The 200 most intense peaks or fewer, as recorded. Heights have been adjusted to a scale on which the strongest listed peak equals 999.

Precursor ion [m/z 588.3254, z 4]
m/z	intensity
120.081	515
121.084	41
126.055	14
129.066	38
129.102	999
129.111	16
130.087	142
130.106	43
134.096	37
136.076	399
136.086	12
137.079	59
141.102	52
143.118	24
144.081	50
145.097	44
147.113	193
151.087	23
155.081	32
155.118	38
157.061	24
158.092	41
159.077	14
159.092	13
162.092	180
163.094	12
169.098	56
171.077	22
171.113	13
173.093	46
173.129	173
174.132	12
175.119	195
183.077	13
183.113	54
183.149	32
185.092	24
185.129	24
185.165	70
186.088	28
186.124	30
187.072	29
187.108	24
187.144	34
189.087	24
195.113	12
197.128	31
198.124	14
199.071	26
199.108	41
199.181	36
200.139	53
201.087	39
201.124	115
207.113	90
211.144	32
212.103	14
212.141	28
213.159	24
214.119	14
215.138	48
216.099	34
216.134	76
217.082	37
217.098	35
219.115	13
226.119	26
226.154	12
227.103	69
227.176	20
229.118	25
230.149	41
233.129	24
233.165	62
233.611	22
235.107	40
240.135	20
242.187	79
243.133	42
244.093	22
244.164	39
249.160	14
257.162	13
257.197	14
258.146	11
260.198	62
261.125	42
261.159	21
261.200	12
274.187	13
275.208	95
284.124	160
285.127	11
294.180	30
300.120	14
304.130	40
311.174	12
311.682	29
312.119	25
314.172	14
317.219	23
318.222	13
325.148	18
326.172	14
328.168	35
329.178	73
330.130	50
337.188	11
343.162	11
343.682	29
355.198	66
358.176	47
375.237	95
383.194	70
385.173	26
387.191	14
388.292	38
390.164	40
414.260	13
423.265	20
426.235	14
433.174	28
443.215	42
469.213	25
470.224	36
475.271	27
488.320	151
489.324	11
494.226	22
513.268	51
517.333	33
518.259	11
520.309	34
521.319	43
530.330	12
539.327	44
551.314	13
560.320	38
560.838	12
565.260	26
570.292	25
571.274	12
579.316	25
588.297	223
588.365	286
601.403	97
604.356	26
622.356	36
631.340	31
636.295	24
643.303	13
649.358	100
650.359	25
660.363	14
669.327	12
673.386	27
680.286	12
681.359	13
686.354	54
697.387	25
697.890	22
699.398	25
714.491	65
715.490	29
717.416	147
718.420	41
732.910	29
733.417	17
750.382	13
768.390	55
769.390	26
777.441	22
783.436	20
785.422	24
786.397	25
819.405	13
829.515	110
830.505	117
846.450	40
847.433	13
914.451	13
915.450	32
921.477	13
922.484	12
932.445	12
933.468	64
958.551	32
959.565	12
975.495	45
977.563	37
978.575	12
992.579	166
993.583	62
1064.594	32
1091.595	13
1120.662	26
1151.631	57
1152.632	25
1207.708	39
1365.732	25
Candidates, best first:
1) AKEPLM(+15.99)VTAGESKYDIIITVR (99%)
Modifications: oxidation on M6; Calculated monoisotopic mass: 2349.2614 Da; Error: +4.7 ppm; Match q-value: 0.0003; Protein's organism: Treponema denticola; Measured neutral mass: 2349.272 Da
Matched peaks:
- imm Y, 136.076
- y1, 175.119
- y8, 992.579
- y4, 488.320
- y7, 829.515
- y5, 601.403
- y3, 375.237
- b3, 329.178
- int(KEP), 355.198
- y6, 714.491
- y8 isotope, 993.583
- imm Y isotope, 137.079
- b7-NH3, 768.390
- b2-NH3, 183.113
- b6, 686.354
- b2, 200.139
- b5, 539.327
- b5-H2O, 521.319
- y1-NH3, 158.092
- y10, 1207.708
- b6-CH4SO, 622.356
- y13^2+, 732.910
- b6^2+, 343.682
- y6 isotope, 715.490
- y10^2+, 604.356
- b7-NH3 isotope, 769.390
- y9, 1120.662
- y12^2+, 697.387
- b7, 785.422
- y12^2+ isotope, 697.890
- int(SKYD), 494.226
- b5-H2O^2+, 261.159
- y14^2+, 783.436
- y13^2+ isotope, 733.417
- y11-NH3^2+, 660.363
- b4, 426.235
- y2, 274.187
- y2-NH3, 257.162
- y9^2+, 560.838
- b3-H2O, 311.174
- b6-NH3, 669.327
- int(KEP-H2O), 337.188
- y4 isotope, 489.324

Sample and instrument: Species sampled: Treponema denticola ATCC 35405. Sample conditions: strain: ATCC 35405. enzyme=trypsin. Fragmentation was carried out by HCD, with Q Exactive as the instrument.